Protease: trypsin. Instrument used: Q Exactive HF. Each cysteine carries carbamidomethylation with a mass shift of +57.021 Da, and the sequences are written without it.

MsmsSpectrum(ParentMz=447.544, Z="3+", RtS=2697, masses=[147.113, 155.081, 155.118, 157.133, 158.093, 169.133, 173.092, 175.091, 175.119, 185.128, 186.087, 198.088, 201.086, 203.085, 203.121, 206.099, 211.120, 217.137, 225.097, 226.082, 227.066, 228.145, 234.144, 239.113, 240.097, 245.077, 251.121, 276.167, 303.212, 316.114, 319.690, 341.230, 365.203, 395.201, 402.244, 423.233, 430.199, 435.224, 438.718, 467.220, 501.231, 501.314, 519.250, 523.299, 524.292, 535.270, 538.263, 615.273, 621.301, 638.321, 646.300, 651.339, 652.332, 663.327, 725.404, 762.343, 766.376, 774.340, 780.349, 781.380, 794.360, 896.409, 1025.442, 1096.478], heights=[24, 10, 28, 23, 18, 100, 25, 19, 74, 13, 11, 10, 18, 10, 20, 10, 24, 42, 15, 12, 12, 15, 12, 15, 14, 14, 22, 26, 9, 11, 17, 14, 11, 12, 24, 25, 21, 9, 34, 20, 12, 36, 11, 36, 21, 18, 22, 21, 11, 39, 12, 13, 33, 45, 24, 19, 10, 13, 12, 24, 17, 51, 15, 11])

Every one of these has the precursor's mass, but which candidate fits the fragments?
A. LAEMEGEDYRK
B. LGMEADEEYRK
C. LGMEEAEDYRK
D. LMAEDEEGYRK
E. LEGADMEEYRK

LMAEDEEGYRK, labeled D. Ion matches (b and y): 4 for A, 2 for B, 3 for C, 8 for D and 2 for E.

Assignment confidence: confident
Assignments:
mz,ion
147.113,y1
217.137,a2
303.212,y2
523.299,y4
652.332,y5
781.380,y6
896.409,y7
1025.442,y8
1096.478,y9